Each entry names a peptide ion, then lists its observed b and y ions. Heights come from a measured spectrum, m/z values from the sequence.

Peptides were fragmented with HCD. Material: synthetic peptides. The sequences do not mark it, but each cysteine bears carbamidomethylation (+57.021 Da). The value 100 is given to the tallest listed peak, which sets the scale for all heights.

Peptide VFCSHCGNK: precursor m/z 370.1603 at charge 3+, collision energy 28
147.113 41 y1
247.144 8 b2
261.156 4 y2
308.137 12 y5^2+
318.177 10 y3
351.653 13 y6^2+
431.668 100 y7^2+
478.208 43 y4
505.203 93 y8^2+
615.267 28 y5
702.299 77 y6
862.329 25 y7

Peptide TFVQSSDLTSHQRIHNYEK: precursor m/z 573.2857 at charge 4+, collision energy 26
147.113 6 y1
249.123 68 b2
348.192 10 b3
476.250 3 b4
480.257 3 y7^2+
509.267 5 y12^3+
544.286 4 y8^2+
547.609 2 y13^3+
553.262 4 y4
576.620 7 y14^3+
605.631 31 y15^3+
612.815 3 y9^2+
648.317 36 y16^3+
656.331 12 y10^2+
681.340 100 y17^3+
706.855 15 y11^2+
730.363 5 y18^3+
763.397 9 y12^2+
765.341 2 b7
820.911 9 y13^2+
864.427 13 y14^2+
907.943 89 y15^2+
971.972 7 y16^2+

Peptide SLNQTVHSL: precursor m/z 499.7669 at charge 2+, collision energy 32
110.071 25 Imm-H
132.102 26 y1
201.123 54 b2
219.134 20 y2
228.134 11 y4^2+
315.166 6 b3
356.193 100 y3
443.225 7 b4
455.261 30 y4
556.309 37 y5
684.367 20 y6
780.400 20 b7
798.410 88 y7

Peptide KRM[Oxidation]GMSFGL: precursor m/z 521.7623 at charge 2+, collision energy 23
132.102 12 y1
189.123 31 y2
285.203 11 b2
336.192 11 y3
354.170 2 b6^2+
423.224 4 y4
427.704 100 b7^2+
456.215 66 b8^2+
489.260 4 b4
620.301 18 b5
707.333 15 b6
758.321 9 y7
854.401 26 b7
911.423 14 b8
914.422 14 y8

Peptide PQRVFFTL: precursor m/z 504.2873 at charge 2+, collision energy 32
132.102 42 y1
226.119 7 b2
233.150 67 y2
241.148 7 b4^2+
314.682 51 b5^2+
382.220 26 b3
388.216 31 b6^2+
438.740 15 b7^2+
481.288 25 b4
628.357 87 b5
775.425 100 b6
782.456 15 y6
876.473 25 b7
910.515 27 y7

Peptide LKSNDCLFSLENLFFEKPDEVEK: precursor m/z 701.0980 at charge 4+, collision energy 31
147.113 23 y1
242.186 13 b2
276.155 24 y2
279.648 3 b5^2+
329.218 3 b3
359.663 8 b6^2+
375.224 11 y3
416.205 4 b7^2+
422.724 3 y7^2+
443.261 4 b4
487.245 5 y8^2+
489.739 3 b8^2+
504.266 18 y4
533.255 4 b9^2+
558.288 22 b5
560.780 14 y9^2+
579.630 2 y14^3+
619.293 3 y5
634.314 38 y10^2+
657.663 3 y16^3+
690.856 12 y11^2+
695.358 3 y17^3+
716.346 84 y6
718.319 67 b6
747.877 47 y12^2+
812.399 75 y13^2+
831.403 71 b7
844.441 33 y7
868.941 50 y14^2+
912.457 100 y15^2+
973.484 32 y8
978.471 17 b8
979.472 7 b16^2+
985.991 43 y16^2+
1042.533 4 y17^2+
1043.519 3 b17^2+
1065.503 15 b9
1120.552 48 y9
1122.548 10 y18^2+
1178.587 3 b10
1267.620 46 y10
1380.705 6 y11
1494.747 4 y12
1623.790 2 y13

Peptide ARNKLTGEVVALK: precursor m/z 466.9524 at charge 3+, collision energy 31
147.113 44 y1
215.655 3 y4^2+
228.146 6 b2
235.645 5 b4^2+
260.197 27 y2
265.189 6 y5^2+
292.187 9 b5^2+
331.234 48 y3
342.711 22 b6^2+
371.222 7 b7^2+
408.745 4 y8^2+
430.302 70 y4
435.743 10 b8^2+
470.283 17 b4
485.277 12 b9^2+
529.371 51 y5
534.812 6 b10^2+
570.330 6 b11^2+
583.367 31 b5
658.413 25 y6
684.415 13 b6
715.435 100 y7
741.437 9 b7
816.483 46 y8
870.479 27 b8
969.548 6 b9
1139.653 3 b11

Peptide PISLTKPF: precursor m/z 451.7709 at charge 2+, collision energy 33
166.086 12 y1
211.144 40 b2
263.139 100 y2
298.176 22 b3
369.231 3 b7^2+
391.234 21 y3
411.260 4 b4
492.282 9 y4
512.308 6 b5
605.366 5 y5
640.403 5 b6
692.398 52 y6
805.482 11 y7

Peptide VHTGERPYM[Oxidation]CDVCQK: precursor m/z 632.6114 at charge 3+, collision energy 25
147.113 3 y1
237.135 43 b2
275.171 2 y2
338.182 6 b3
435.202 2 y3
534.270 5 y4
624.268 3 b10^2+
681.782 4 b11^2+
731.316 3 b12^2+
751.315 1 y11^2+
779.826 20 y12^2+
809.328 1 y6
811.331 3 b13^2+
830.350 100 y13^2+
875.361 1 b14^2+
898.879 2 y14^2+